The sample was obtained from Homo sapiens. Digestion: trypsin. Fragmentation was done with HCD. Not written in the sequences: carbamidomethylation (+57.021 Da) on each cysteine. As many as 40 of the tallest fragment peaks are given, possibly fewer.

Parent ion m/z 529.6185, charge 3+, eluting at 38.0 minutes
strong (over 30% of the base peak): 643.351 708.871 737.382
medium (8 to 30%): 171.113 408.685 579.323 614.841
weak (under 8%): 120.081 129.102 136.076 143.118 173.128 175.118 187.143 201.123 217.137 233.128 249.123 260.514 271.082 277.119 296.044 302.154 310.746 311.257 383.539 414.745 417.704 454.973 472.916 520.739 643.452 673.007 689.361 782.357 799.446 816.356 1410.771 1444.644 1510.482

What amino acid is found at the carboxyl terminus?
R, that is, arginine.

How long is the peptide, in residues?
It has 14 residues.

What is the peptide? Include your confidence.
1. IGMGATLDIQRQQR | 99%

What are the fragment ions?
{"143.12": "a2", "171.11": "b2", "175.12": "y1", "302.15": "b3", "414.75": "y6^2+", "472.92": "y12^3+", "579.32": "y9^2+", "614.84": "y10^2+", "643.35": "y11^2+", "708.87": "y12^2+", "737.38": "y13^2+"}